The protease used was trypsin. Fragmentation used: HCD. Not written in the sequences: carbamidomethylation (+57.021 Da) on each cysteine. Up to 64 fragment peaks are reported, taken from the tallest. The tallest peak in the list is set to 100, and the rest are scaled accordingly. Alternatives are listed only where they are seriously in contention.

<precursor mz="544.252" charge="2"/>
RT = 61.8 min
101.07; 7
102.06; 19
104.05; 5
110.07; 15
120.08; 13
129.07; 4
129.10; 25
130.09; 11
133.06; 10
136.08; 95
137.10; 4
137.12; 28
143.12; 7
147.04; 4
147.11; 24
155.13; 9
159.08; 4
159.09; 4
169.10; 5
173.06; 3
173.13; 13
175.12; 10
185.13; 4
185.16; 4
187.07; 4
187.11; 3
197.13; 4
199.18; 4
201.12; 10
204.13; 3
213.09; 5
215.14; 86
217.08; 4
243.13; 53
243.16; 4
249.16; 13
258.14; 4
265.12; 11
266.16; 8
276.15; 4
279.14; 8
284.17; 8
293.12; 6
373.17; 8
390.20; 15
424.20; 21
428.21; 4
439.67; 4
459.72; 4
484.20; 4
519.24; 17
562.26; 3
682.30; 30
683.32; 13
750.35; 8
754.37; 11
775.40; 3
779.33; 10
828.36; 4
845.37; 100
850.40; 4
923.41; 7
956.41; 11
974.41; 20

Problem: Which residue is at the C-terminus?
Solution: Lysine (K).

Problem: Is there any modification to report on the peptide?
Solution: No, none.

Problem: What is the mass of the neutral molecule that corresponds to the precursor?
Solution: M = (m/z − 1.00728) × 2 = 1086.489 Da.

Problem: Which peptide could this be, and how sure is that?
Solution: LEYYENEK (prob. 99%)

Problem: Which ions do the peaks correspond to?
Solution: y1 (147.11); y2 (276.15); y3 (390.20); y4 (519.24); y5 (682.30); y6 (845.37); y7 (974.41); b2 (243.13); y1-H2O (129.10); y1-NH3 (130.09); y2-H2O (258.14); y3-NH3 (373.17); y7-H2O (956.41); a2 (215.14); Imm-E (102.06); Imm-Y (136.08)